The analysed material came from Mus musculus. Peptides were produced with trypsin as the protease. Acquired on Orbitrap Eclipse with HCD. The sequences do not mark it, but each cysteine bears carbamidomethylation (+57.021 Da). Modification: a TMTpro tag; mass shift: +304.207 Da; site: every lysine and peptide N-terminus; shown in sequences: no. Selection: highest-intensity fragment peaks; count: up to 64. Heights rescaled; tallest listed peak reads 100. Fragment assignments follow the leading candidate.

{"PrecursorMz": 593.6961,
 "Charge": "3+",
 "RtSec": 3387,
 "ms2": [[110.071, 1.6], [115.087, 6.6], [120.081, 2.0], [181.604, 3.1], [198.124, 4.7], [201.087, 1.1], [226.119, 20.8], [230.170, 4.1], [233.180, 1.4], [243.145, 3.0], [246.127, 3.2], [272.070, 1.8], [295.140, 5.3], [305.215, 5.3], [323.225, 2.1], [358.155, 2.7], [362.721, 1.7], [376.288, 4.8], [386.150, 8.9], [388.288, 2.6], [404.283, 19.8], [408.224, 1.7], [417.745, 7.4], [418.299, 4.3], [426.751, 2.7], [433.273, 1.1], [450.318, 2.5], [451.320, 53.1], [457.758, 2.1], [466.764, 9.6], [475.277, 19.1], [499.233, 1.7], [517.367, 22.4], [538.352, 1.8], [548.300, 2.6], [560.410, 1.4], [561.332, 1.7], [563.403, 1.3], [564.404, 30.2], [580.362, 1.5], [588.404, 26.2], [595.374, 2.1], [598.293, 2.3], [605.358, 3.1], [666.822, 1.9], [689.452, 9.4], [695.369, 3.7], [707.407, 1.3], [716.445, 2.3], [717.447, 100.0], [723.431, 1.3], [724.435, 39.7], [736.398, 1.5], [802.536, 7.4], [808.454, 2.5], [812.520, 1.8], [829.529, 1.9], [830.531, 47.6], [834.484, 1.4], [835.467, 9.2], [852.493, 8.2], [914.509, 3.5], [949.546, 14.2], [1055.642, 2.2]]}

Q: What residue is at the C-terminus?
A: That is lysine (K).

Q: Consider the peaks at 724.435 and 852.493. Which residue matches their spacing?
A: The spacing of 128.058 matches glutamine (Q), whose residue mass is 128.059.

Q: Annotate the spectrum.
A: 198.12 int(PQ-CO), 201.09 int(AE), 226.12 int(PQ), 305.22 cleaved tag, 362.72 y3 2+, 376.29 a1, 386.15 int(PQC), 404.28 b1, 426.75 y4 2+, 451.32 y1, 466.76 y5-NH3 2+, 475.28 y5 2+, 499.23 int(LPQC), 517.37 b2, 560.41 a3, 564.40 y2, 588.40 b3, 689.45 a4, 707.41 y3-NH3, 717.45 b4, 724.44 y3, 802.54 a5, 812.52 b5-H2O, 830.53 b5, 834.48 y4-H2O, 835.47 y4-NH3, 852.49 y4, 949.55 y5, 1055.64 b7

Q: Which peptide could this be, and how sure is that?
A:
  VLAELPQCLK - 99%

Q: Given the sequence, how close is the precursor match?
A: The deviation from the calculated m/z of 593.6947 is +2.4 ppm.